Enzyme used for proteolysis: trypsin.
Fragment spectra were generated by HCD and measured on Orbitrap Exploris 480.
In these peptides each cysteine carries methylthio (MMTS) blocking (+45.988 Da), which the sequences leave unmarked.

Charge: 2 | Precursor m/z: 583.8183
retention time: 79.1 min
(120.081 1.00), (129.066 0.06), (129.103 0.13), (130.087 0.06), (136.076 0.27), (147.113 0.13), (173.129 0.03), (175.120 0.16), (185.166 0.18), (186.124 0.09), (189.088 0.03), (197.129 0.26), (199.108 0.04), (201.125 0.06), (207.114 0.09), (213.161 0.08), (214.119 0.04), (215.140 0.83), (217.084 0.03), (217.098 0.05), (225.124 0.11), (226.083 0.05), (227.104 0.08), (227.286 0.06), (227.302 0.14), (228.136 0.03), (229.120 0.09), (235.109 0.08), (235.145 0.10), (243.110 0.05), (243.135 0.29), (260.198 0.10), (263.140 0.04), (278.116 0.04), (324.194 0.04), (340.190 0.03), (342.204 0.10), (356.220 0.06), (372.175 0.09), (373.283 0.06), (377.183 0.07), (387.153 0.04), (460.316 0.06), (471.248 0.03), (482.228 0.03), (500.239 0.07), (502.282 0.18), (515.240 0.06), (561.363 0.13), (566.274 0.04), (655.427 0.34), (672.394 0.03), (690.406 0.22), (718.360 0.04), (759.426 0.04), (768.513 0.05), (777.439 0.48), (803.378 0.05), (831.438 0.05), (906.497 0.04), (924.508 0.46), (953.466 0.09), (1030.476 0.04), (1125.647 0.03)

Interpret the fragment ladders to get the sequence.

The precursor is at m/z 583.8183, its charge is 2+, and its neutral mass is 1165.622 Da.

Stepping through the y ions from the C-terminus, beginning from water plus a proton (19.018):
y1 147.113: +128.095 = K
y2 260.198: +113.085 = L/I
y3 373.283: +113.085 = L/I
y4 460.316: +87.033 = S
y5 561.363: +101.047 = T
y6 690.406: +129.043 = E
y7 777.439: +87.033 = S
y8 924.508: +147.069 = F
Delta (MH+ - last y): 242.12 = perhaps E + L/I, or K + N, or N + Q (order unknown)

From these steps alone: <242.12>FSETSLLK. Each L may be isoleucine.

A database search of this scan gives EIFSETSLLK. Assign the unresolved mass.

242.12 = EI (calculated 242.127)
Calculated mass 1165.623 Da; observed 1165.622 Da.

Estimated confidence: firm
Ions assigned:
- 147.11: y1
- 260.20: y2
- 373.28: y3
- 460.32: y4
- 561.36: y5
- 690.41: y6
- 777.44: y7
- 924.51: y8
- 243.14: b2
- 129.10: y1-H2O
- 130.09: y1-NH3
- 672.39: y6-H2O
- 759.43: y7-H2O
- 906.50: y8-H2O
- 225.12: b2-H2O
- 215.14: a2
- 173.13: internal SL-CO
- 189.09: internal TS
- 201.13: internal SL
- 207.11: internal FS-CO
- 217.08: internal SE
- 217.10: internal FS-H2O
- 235.11: internal FS
- 120.08: imm. F